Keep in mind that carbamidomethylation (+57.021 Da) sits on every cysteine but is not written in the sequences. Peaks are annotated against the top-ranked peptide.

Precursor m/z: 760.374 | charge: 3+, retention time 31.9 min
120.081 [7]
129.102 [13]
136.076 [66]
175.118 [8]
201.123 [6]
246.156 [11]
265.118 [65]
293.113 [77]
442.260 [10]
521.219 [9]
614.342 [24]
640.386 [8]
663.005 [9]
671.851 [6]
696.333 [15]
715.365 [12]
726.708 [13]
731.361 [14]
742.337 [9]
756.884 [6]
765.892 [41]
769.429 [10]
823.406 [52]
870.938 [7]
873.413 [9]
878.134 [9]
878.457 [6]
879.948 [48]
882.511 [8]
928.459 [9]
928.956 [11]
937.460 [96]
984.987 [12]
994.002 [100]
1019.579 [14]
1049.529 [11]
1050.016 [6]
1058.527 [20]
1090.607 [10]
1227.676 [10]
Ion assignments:
| m/z | ion |
|---|---|
| 129.102 | y1-H2O+ |
| 136.076 | immonium Y |
| 201.123 | int(IS) |
| 265.118 | a2+ |
| 293.113 | b2+ |
| 521.219 | b4+ |
| 614.342 | y10++ |
| 640.386 | y5+ |
| 663.005 | y17+++ |
| 671.851 | y11++ |
| 715.365 | y12++ |
| 756.884 | y13-H2O++ |
| 765.892 | y13++ |
| 769.429 | y6+ |
| 823.406 | y14++ |
| 870.938 | y15-H2O++ |
| 879.948 | y15++ |
| 882.511 | y7+ |
| 928.459 | y16-H2O++ |
| 928.956 | y16-NH3++ |
| 937.460 | y16++ |
| 984.987 | y17-H2O++ |
| 994.002 | y17++ |
| 1019.579 | y8+ |
| 1049.529 | y18-H2O++ |
| 1050.016 | y18-NH3++ |
| 1058.527 | y18++ |
| 1090.607 | y9+ |
| 1227.676 | y10+ |
Leading candidate: YEIDLDTSDHAHLEHISRK - 0.99
Mods: none | Chemical formula: C98H151N29O34 | Theoretical neutral mass: 2278.0978 Da | Intensity explained: 87% | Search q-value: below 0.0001 | From protein: ATP-dependent 6-phosphofructokinase, muscle type (Pfkm, P47857) | Position in protein: 755-773 | Order taken from the database: H15-K19

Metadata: The study covers Homo sapiens and Mus musculus. The sample: strain: C57BL/6; material: cerebellum; genotype: wild type; extract: whole tissue lysate (8 M urea); method: Orbitrap Exploris 480. Digested with trypsin. MS2 fragmentation method: HCD.